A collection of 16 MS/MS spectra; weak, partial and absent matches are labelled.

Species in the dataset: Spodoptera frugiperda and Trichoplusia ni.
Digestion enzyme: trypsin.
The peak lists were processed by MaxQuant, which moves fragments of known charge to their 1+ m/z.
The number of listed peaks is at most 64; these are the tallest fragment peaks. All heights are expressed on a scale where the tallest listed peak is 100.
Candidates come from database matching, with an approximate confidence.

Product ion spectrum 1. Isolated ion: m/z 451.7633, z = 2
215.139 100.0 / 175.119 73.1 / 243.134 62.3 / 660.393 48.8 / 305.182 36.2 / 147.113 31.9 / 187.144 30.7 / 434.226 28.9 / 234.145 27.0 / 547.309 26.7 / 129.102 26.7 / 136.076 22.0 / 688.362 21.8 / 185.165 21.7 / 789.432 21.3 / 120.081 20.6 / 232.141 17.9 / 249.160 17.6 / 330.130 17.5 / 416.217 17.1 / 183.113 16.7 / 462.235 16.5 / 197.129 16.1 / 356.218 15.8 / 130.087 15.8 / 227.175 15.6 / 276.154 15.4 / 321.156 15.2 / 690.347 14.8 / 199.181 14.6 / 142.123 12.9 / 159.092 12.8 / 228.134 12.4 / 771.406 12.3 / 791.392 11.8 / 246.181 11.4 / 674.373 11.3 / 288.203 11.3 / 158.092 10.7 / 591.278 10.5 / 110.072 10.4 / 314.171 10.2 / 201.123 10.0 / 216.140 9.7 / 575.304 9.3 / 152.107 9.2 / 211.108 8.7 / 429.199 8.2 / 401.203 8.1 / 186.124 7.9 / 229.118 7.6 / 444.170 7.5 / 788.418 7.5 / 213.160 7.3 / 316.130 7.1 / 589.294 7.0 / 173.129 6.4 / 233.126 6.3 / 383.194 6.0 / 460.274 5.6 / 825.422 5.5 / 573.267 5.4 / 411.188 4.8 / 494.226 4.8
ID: LELLEASK
Probability: 0.99
Explained peaks: 129.10 (y1-H2O), 130.09 (y1-NH3), 147.11 (y1), 215.14 (a2), 216.14 (a2 isotope), 234.15 (y2), 243.13 (b2), 305.18 (y3), 314.17 (int LEA), 356.22 (b3), 401.20 (int LEAS), 416.22 (y4-H2O), 434.23 (y4), 547.31 (y5), 660.39 (y6), 789.43 (y7)

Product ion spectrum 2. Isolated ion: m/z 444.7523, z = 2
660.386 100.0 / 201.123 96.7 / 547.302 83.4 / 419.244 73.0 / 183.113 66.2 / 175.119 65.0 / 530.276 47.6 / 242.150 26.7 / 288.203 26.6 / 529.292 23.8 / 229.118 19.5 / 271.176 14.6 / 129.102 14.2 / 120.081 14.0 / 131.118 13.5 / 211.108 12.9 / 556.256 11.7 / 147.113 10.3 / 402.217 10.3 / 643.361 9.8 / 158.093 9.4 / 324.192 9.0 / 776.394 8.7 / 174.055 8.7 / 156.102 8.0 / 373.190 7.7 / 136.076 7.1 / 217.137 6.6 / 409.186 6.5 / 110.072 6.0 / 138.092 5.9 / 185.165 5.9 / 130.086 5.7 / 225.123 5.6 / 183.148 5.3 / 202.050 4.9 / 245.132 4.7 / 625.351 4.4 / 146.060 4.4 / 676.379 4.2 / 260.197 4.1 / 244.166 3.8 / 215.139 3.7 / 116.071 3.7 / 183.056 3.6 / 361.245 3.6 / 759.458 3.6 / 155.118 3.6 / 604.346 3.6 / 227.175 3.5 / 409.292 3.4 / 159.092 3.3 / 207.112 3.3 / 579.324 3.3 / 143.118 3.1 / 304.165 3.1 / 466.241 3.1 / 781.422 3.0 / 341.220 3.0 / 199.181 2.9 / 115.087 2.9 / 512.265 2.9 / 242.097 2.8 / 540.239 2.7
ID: EVLQMLR
Probability: 0.98
Explained peaks: 158.09 (y1-NH3), 175.12 (y1), 201.12 (a2), 211.11 (b2-H2O), 217.14 (int ML-CO), 229.12 (b2), 242.15 (int LQ), 245.13 (int ML), 271.18 (y2-NH3), 288.20 (y2), 324.19 (b3-H2O), 341.22 (int VLQ), 373.19 (int LQM), 402.22 (y3-NH3), 419.24 (y3), 529.29 (y4-H2O), 530.28 (y4-NH3), 547.30 (y4), 643.36 (y5-NH3), 660.39 (y5), 759.46 (y6)

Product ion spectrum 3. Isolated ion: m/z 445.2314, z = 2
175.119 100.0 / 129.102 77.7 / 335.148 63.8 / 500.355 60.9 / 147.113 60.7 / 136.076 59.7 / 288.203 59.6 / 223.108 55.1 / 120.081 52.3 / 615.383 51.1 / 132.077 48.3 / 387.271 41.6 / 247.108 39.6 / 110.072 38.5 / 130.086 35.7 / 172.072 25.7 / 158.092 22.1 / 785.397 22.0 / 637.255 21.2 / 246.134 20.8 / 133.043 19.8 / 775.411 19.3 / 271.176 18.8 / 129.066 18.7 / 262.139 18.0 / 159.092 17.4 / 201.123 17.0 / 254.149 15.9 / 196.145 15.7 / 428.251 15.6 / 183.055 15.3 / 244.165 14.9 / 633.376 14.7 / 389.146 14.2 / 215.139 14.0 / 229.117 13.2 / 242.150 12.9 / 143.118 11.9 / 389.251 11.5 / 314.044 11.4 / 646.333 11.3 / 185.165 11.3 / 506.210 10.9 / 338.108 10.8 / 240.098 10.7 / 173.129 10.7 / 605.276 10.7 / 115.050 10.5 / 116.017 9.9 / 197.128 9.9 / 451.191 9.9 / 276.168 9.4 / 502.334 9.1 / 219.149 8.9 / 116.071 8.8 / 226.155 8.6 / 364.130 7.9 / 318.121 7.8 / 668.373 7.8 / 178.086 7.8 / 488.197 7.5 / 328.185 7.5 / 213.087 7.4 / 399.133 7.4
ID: NC[+57.0215]DLVLR
Probability: 0.98
Explained peaks: 133.04 (immonium C(cam)), 158.09 (y1-NH3), 175.12 (y1), 271.18 (y2-NH3), 288.20 (y2), 328.19 (int DLV), 387.27 (y3), 389.15 (int C[+57.0215]DL), 500.36 (y4), 615.38 (y5), 775.41 (y6)

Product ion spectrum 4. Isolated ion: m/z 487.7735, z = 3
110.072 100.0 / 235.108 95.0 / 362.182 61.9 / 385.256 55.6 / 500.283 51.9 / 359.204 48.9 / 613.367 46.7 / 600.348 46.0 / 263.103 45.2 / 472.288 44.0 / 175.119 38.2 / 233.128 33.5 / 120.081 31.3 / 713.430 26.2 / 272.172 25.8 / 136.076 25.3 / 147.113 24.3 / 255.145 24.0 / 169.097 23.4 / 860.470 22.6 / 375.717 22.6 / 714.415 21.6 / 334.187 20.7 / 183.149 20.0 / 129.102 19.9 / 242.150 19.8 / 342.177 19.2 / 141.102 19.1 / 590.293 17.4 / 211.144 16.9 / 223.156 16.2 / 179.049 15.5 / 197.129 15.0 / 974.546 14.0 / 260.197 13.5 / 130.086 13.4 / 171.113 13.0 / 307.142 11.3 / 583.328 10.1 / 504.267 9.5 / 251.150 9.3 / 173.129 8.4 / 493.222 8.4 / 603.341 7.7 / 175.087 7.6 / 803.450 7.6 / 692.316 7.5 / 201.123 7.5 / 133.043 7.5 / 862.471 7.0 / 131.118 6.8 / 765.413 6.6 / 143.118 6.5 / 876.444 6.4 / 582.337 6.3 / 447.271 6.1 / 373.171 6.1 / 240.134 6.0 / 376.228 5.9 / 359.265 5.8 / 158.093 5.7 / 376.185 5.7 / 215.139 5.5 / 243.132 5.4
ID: unknown

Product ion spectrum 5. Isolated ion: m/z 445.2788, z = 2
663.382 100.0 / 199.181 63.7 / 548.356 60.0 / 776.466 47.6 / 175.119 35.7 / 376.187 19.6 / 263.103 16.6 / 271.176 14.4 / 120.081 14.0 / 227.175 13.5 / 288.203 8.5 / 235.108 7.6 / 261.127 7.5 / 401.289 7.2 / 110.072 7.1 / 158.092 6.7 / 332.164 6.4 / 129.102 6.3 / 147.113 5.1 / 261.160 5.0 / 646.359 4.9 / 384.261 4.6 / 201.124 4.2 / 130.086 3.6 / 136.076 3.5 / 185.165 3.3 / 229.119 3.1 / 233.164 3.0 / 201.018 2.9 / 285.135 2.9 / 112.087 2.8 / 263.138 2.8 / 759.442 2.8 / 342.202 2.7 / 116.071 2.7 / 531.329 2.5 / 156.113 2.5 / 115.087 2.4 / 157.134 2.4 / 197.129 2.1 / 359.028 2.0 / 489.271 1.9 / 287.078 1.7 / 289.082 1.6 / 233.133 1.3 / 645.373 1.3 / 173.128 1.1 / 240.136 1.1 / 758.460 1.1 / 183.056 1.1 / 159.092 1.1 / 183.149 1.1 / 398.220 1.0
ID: ILDFLLR
Probability: 0.35
Other possibilities: LLDFLIR (0.35); LIDFLIR (0.25)
I/L variants: identical fragment masses.
Explained peaks (best match): 112.09 (immonium R-NH3), 120.08 (immonium F), 158.09 (y1-NH3), 175.12 (y1), 199.18 (a2), 201.12 (int LD-CO), 227.18 (b2), 229.12 (int LD), 233.16 (int FL-CO), 235.11 (int DF-CO), 261.16 (int FL), 263.10 (int DF), 271.18 (y2-NH3), 288.20 (y2), 342.20 (b3), 376.19 (int LDF), 384.26 (y3-NH3), 401.29 (y3), 489.27 (b4), 531.33 (y4-NH3), 548.36 (y4), 645.37 (y5-H2O), 646.36 (y5-NH3), 663.38 (y5), 758.46 (y6-H2O), 759.44 (y6-NH3), 776.47 (y6)

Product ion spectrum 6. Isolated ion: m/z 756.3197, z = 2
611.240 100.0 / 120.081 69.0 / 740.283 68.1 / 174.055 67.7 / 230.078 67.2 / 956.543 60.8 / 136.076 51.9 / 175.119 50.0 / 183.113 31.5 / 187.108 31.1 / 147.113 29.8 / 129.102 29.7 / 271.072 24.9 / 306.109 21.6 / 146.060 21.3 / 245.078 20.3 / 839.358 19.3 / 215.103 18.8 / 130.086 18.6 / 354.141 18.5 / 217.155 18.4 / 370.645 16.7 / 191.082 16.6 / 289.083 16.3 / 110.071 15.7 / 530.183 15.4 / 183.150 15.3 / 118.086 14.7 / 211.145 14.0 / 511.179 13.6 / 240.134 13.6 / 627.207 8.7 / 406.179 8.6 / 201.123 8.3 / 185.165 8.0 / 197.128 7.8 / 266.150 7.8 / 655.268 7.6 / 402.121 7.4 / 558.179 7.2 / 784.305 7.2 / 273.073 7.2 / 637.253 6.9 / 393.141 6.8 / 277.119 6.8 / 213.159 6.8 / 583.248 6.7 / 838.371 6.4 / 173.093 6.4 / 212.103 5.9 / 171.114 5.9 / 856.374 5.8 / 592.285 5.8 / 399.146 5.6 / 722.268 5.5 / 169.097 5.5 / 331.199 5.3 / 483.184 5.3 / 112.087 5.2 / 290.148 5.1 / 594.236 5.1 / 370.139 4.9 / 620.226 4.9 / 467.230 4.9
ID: unassigned

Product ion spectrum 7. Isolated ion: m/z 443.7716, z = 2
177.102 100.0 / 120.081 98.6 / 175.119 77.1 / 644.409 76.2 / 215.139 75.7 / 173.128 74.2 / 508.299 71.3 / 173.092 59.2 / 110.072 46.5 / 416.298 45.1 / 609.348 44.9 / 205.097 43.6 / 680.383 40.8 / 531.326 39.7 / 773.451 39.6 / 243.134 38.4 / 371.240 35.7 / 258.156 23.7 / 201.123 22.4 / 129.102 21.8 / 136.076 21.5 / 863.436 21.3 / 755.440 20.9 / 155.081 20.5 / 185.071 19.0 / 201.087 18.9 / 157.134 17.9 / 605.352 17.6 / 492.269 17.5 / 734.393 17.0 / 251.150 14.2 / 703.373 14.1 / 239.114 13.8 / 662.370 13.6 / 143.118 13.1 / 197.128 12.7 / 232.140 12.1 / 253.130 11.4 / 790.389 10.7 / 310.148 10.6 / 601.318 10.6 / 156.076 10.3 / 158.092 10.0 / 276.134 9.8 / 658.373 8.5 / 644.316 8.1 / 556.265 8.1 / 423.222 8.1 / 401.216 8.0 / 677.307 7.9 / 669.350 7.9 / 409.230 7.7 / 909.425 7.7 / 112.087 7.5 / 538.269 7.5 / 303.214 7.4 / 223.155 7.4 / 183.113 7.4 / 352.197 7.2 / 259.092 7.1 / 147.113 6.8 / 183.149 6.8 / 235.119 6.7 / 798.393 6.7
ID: LEIDLKR
Probability: 0.90
Other possibilities: LEIDIKR (0.05)
I/L variants: identical fragment masses.
Explained peaks (best match): 112.09 (immonium R-NH3), 158.09 (y1-NH3), 175.12 (y1), 215.14 (a2), 243.13 (b2), 303.21 (y2), 416.30 (y3), 531.33 (y4), 644.41 (y5), 755.44 (y6-H2O), 773.45 (y6)

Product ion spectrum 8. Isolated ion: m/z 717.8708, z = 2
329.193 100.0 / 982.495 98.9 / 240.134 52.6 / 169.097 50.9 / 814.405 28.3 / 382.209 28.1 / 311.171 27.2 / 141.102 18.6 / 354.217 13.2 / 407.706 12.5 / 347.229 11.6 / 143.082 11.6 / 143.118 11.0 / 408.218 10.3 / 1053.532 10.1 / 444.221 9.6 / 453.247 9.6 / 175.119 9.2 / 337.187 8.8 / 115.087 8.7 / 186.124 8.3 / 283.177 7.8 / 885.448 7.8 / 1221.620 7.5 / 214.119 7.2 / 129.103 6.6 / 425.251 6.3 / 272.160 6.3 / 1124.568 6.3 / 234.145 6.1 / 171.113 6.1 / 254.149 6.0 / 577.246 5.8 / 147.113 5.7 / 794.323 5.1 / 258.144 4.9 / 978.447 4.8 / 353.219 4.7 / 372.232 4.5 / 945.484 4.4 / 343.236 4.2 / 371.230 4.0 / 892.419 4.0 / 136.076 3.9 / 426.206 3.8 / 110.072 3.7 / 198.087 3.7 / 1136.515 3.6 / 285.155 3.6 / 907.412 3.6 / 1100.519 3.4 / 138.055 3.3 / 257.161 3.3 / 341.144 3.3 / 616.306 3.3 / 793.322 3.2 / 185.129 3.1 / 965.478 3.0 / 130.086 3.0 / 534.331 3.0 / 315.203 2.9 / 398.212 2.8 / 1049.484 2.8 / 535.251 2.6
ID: unassigned

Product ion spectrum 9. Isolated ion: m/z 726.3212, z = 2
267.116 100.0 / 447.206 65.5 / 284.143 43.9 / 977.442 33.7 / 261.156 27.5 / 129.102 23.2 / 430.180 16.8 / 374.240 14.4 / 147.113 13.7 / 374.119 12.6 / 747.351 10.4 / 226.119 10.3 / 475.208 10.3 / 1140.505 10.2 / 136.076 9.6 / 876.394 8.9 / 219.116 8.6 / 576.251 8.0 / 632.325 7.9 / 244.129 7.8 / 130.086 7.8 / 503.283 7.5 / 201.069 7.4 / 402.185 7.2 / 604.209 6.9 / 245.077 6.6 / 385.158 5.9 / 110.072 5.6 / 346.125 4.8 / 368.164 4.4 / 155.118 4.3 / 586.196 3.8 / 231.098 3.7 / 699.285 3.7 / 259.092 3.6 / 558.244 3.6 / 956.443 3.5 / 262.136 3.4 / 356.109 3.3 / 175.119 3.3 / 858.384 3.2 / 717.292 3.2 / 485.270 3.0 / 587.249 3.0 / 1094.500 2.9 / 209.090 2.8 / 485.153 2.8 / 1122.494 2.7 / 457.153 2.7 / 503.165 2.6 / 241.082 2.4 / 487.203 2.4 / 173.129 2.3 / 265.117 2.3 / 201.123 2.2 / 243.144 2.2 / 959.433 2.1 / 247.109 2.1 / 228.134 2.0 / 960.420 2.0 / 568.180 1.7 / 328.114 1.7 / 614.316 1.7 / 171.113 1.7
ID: ESEISNC[+57.0215]ENEIK
Probability: 0.65
Explained peaks: 129.10 (y1-H2O), 130.09 (y1-NH3), 147.11 (y1), 328.11 (b3-H2O), 346.13 (b3), 485.27 (y4-H2O), 503.28 (y4), 614.32 (y5-H2O), 632.33 (y5)

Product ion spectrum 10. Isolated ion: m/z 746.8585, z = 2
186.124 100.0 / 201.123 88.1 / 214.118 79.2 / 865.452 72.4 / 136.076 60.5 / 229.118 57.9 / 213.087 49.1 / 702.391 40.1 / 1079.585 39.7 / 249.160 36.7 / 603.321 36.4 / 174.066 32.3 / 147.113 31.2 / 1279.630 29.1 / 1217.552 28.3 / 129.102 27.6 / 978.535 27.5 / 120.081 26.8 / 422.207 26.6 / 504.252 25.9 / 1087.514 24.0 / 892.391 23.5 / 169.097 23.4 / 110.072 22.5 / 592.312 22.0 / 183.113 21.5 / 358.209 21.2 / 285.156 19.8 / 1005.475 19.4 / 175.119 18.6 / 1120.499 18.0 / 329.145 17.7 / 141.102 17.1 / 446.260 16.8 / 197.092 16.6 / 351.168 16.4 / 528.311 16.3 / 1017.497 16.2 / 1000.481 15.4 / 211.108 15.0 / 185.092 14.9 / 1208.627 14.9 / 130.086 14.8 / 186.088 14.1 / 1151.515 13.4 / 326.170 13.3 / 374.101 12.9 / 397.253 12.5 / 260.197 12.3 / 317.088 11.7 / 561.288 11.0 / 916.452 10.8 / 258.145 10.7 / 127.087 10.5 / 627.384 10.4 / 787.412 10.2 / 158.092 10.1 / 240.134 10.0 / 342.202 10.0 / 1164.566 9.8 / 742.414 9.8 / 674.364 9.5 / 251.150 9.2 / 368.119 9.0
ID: KQEKSSEDDDALK
Probability: 0.70
Explained peaks: 129.10 (y1-H2O), 130.09 (y1-NH3), 147.11 (y1), 240.13 (b2-NH3), 260.20 (y2), 358.21 (a3), 446.26 (y4), 561.29 (y5), 892.39 (y8)

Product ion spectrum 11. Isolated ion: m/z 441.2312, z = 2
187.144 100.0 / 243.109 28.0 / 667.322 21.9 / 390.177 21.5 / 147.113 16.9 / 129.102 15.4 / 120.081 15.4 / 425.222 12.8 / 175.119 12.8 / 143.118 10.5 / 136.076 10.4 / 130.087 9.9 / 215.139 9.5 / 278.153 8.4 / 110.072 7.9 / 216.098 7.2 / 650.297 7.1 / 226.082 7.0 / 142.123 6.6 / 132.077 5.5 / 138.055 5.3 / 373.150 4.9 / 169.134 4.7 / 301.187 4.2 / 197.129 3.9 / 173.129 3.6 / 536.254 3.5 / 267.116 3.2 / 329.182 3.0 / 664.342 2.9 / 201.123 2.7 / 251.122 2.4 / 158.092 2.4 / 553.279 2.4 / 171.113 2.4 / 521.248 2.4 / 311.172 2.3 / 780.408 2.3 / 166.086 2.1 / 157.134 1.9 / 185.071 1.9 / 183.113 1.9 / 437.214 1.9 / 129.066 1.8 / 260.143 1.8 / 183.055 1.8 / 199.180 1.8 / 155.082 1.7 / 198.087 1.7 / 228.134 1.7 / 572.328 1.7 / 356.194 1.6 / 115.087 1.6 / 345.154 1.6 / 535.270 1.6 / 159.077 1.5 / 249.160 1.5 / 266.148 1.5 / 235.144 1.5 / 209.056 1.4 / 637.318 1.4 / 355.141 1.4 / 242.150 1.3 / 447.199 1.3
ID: TINQFMK
Probability: 0.98
Explained peaks: 120.08 (immonium F), 129.10 (y1-H2O), 130.09 (y1-NH3), 147.11 (y1), 187.14 (a2), 197.13 (b2-H2O), 215.14 (b2), 228.13 (int IN), 243.11 (int NQ), 260.14 (y2-H2O), 278.15 (y2), 301.19 (a3), 311.17 (b3-H2O), 329.18 (b3), 356.19 (int INQ), 390.18 (int NQF), 425.22 (y3), 535.27 (y4-H2O), 536.25 (y4-NH3), 553.28 (y4), 650.30 (y5-NH3), 667.32 (y5), 780.41 (y6)

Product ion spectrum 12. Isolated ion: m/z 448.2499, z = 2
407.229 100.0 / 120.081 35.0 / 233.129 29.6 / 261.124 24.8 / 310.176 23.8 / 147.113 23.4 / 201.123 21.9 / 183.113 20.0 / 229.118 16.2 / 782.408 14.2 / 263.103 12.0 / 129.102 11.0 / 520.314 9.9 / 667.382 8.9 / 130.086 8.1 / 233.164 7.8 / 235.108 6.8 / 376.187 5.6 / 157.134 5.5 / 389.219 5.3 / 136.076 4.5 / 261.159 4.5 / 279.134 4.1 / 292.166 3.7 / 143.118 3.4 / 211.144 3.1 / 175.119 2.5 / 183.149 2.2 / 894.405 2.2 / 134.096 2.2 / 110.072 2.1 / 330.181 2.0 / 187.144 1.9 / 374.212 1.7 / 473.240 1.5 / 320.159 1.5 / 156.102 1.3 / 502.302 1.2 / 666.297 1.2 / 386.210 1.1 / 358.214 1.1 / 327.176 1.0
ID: LDFLPYK
Probability: 0.98
Explained peaks: 120.08 (immonium F), 129.10 (y1-H2O), 130.09 (y1-NH3), 136.08 (immonium Y), 147.11 (y1), 183.15 (int LP-CO), 201.12 (a2), 211.14 (int LP), 229.12 (b2), 233.13 (int PY-CO), 233.16 (int FL-CO), 235.11 (int DF-CO), 261.12 (int PY), 261.16 (int FL), 263.10 (int DF), 292.17 (y2-H2O), 310.18 (y2), 358.21 (int FLP), 376.19 (b3), 389.22 (y3-H2O), 407.23 (y3), 473.24 (int DFLP), 502.30 (y4-H2O), 520.31 (y4), 667.38 (y5), 782.41 (y6)

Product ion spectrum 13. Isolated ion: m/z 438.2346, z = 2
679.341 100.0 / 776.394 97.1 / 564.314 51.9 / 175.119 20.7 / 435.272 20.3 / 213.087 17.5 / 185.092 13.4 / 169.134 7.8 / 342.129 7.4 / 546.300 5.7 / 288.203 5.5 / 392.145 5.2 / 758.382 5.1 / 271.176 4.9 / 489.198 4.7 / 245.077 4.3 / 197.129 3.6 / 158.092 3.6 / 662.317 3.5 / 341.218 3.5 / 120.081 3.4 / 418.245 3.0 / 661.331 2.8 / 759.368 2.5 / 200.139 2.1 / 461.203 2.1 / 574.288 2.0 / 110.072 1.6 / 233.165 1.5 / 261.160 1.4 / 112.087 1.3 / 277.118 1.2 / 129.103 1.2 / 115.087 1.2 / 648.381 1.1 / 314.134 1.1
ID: VPDEFLR
Probability: 0.99
Explained peaks: 112.09 (immonium R-NH3), 120.08 (immonium F), 158.09 (y1-NH3), 169.13 (a2), 175.12 (y1), 185.09 (int PD-CO), 197.13 (b2), 213.09 (int PD), 233.17 (int FL-CO), 245.08 (int DE), 261.16 (int FL), 271.18 (y2-NH3), 277.12 (int EF), 288.20 (y2), 342.13 (int PDE), 392.15 (int DEF), 418.25 (y3-NH3), 435.27 (y3), 489.20 (int PDEF), 546.30 (y4-H2O), 564.31 (y4), 661.33 (y5-H2O), 662.32 (y5-NH3), 679.34 (y5), 758.38 (y6-H2O), 759.37 (y6-NH3), 776.39 (y6)

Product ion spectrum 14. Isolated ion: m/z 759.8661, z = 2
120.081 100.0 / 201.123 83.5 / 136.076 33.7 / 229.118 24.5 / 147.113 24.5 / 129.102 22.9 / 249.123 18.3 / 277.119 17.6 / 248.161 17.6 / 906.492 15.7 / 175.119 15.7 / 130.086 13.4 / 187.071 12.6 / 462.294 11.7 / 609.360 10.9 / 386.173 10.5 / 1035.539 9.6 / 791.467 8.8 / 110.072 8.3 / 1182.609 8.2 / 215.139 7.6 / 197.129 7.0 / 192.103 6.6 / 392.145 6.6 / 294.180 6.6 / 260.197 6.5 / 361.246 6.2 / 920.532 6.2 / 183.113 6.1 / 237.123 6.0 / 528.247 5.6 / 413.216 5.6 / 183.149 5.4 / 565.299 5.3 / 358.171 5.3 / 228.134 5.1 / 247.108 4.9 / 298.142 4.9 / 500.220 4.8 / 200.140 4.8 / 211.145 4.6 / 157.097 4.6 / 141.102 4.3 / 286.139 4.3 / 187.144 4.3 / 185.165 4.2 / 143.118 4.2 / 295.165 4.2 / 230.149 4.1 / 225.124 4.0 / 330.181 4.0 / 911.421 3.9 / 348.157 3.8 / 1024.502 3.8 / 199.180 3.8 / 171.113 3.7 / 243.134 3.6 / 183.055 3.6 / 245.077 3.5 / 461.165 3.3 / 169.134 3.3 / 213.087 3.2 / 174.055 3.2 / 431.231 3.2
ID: unidentified

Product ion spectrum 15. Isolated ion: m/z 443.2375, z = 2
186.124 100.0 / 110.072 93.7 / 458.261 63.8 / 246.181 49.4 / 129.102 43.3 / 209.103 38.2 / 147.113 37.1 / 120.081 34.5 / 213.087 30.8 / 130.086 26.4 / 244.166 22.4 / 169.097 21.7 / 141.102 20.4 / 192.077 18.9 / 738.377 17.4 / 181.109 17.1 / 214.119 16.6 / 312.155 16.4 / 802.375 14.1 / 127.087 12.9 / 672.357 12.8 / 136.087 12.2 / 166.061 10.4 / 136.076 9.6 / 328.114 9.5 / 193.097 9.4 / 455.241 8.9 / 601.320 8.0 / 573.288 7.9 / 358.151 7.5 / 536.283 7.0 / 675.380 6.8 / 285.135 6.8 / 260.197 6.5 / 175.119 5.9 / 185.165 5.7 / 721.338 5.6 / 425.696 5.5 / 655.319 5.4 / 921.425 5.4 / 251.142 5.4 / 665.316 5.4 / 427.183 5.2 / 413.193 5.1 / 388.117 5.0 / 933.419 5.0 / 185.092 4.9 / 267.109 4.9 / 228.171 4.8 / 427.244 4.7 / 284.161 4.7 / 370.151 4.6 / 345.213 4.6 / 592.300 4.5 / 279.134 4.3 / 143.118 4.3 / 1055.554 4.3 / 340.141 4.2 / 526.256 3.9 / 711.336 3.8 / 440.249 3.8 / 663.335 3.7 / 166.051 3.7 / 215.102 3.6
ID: NVVDPDVK
Probability: 0.90
Explained peaks: 129.10 (y1-H2O), 130.09 (y1-NH3), 147.11 (y1), 186.12 (a2), 214.12 (b2), 228.17 (y2-H2O), 246.18 (y2), 312.16 (int VDP), 328.11 (int DPD), 427.18 (int VDPD), 440.25 (y4-H2O), 458.26 (y4), 573.29 (y5), 672.36 (y6)

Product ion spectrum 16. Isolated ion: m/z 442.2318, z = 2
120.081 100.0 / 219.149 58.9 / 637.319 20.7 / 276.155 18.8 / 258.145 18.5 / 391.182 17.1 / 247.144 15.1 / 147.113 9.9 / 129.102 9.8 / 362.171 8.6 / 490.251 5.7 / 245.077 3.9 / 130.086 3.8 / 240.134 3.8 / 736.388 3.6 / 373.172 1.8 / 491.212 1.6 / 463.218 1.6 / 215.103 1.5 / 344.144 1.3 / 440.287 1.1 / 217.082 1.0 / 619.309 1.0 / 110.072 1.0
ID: FVFVDEK
Probability: 0.99
Explained peaks: 120.08 (immonium F), 129.10 (y1-H2O), 130.09 (y1-NH3), 147.11 (y1), 215.10 (int VD), 217.08 (int DE-CO), 219.15 (a2), 245.08 (int DE), 247.14 (b2), 258.15 (y2-H2O), 276.16 (y2), 344.14 (int VDE), 362.17 (int FVD), 373.17 (y3-H2O), 391.18 (y3), 490.25 (y4), 491.21 (int FVDE), 619.31 (y5-H2O), 637.32 (y5), 736.39 (y6)